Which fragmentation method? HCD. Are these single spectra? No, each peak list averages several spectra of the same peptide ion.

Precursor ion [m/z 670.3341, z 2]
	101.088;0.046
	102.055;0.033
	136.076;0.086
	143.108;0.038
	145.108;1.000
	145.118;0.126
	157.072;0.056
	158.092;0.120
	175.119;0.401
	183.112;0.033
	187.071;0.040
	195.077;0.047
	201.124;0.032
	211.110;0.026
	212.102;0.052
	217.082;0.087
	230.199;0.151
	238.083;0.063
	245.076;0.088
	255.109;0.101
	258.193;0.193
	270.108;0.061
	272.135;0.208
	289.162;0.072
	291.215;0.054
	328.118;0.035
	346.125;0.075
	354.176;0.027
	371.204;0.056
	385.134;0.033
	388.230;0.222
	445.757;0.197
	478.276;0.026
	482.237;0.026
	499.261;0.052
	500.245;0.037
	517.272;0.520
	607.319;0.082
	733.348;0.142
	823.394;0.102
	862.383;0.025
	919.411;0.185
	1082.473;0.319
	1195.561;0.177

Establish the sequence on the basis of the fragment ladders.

The uncharged mass of the precursor at m/z 670.3341 (2+) is 1338.654 Da.

y-ion series, C-terminus onward, starting at 19.018 (water plus a proton):
y1 175.119: +156.101 = R
y2 289.162: +114.043 = N
y3 388.230: +99.068 = V
y4 517.272: +129.042 = E
y6 733.348: +216.076 = a gap (could be C + L/I, or D + T, or E + S, in either order)
y7 862.383: +129.035 = E
y8 919.411: +57.028 = G
y9 1082.473: +163.062 = Y
Going from the last y ion to the whole peptide (MH+): 257.19 = L/I with the terminal +144.10

Series: b; read from: N-terminus; start: a proton (1.007):
b1 258.193: +257.186 = L/I with the terminal +144.10
b3 478.276: +220.083 = a gap (could be G + Y, in either order)
b4 607.319: +129.043 = E
b6 823.394: +216.075 = a gap (could be C + L/I, or D + T, or E + S, in either order)

Result: [iTRAQ4plex]-LYGE<gap 216.075>EVNR, incomplete where a mass is shown. I and L are not distinguished.

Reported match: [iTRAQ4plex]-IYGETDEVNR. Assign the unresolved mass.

TD weighs 216.075, for the gap of 216.075.
Its calculated mass is 1338.654 Da, and the precursor gives 1338.654.

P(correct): 99%
Assignments: 175.119 y1 +R, 289.162 y2 +N, 388.230 y3 +V, 517.272 y4 +E, 733.348 y6 +TD, 862.383 y7 +E, 919.411 y8 +G, 1082.473 y9 +Y, 258.193 b1 +[iTRAQ4plex]-I, 478.276 b3 +YG, 607.319 b4 +E, 823.394 b6 +TD, 158.092 y1-NH3, 272.135 y2-NH3, 371.204 y3-NH3, 499.261 y4-H2O, 500.245 y4-NH3, 230.199 a1, 187.071 int(GE), 217.082 int(TD), 245.076 int(DE), 328.118 int(ETD-H2O), 346.125 int(ETD), 102.055 imm. E, 136.076 imm. Y, 145.108 intact tag